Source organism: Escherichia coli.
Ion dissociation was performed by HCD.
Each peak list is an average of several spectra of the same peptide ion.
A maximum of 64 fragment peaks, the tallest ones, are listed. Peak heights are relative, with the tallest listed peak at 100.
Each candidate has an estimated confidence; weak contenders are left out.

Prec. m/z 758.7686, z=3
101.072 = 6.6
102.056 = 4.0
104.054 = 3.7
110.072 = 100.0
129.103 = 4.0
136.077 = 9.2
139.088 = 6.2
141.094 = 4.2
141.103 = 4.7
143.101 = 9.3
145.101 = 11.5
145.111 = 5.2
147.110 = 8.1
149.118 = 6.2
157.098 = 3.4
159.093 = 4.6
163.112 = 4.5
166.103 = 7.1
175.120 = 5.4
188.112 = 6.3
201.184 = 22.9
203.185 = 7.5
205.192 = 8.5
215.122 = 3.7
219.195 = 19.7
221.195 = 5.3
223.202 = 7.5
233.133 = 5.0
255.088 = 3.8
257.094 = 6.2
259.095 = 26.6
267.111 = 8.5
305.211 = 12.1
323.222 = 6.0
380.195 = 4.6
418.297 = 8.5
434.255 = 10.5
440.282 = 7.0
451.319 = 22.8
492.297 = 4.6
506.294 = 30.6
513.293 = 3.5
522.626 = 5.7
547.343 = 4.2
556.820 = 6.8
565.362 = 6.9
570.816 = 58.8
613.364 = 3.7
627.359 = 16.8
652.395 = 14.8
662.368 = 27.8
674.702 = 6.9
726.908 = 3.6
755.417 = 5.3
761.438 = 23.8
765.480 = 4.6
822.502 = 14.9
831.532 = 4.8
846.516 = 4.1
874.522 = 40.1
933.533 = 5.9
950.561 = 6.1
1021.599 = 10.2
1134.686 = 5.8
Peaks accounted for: 101.072 = imm(Q) | 102.056 = imm(E) | 110.072 = imm(H) | 267.111 = int. HE | 305.211 = intact tag | 380.195 = int. LHE | 434.255 = b(1) | 451.319 = y(1) | 506.294 = b(6)++ | 547.343 = b(2) | 565.362 = y(2) | 570.816 = b(7)++ | 627.359 = b(8)++ | 652.395 = y(3) | 662.368 = b(3) | 726.908 = b(10)++ | 755.417 = b(11)++ | 761.438 = b(4) | 765.480 = y(4) | 822.502 = y(5) | 846.516 = a(5) | 874.522 = b(5) | 933.533 = y(6)-NH3 | 950.561 = y(6) | 1021.599 = y(7) | 1134.686 = y(8)
Match: [iTRAQ8plex]-ELDVLHELAQGLSNK[iTRAQ8plex]
Assignment confidence: 0.99
Other contenders: none found
Mods: an iTRAQ 8-plex tag on the N-terminus and an iTRAQ 8-plex tag on K15 | Monoisotopic mass: 2273.2841 Da | Organism: Escherichia coli